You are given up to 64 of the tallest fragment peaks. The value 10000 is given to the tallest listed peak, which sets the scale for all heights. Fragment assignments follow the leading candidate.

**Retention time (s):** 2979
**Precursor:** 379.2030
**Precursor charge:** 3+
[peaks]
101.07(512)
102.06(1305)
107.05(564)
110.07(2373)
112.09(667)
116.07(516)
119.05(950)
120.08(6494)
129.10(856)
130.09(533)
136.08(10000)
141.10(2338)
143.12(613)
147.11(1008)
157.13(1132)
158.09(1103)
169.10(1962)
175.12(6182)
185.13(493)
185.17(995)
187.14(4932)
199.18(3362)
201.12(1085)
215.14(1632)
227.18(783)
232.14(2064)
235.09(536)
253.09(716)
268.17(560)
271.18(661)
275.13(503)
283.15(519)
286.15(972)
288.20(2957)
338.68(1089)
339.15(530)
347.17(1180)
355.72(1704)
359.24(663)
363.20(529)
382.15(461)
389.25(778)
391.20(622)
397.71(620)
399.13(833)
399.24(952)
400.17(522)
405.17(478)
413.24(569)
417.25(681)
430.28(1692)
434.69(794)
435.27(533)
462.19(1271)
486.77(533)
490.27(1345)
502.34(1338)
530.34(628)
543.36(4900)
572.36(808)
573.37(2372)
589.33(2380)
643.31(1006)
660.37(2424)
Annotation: y(1) (175.12), y(2) (288.20), y(3) (389.25), y(4) (502.34), y(5) (573.37), y(6)(2+) (355.72), y(7)(2+) (413.24), y(8)(2+) (486.77), y(1)-NH3 (158.09), y(2)-NH3 (271.18), a(2) (283.15), immonium H (110.07), immonium R-NH3 (112.09), immonium F (120.08), immonium Y (136.08)
Possible sequences:
- YFDHALTLR [0.99]
Molecular formula: C53H78N14O14
Calculated monoisotopic mass: 1134.5822 Da
Mass error: +4.4 ppm
Intensity explained: 40%
Cleavages seen: 8 of 8
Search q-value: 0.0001
Protein: Protein FAM91A1 (FAM91A1, Q658Y4)
Position in protein: 438-446
Organism: Homo sapiens
Neutral mass: 1134.587 Da
Order taken from the database: none

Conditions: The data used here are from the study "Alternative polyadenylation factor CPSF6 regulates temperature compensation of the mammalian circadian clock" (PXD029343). Sample species: Homo sapiens. Experimental condition: strain: U-2 OS; material: cells. Protease for the digest: trypsin. Recorded with HCD fragmentation (instrument: Q Exactive HF).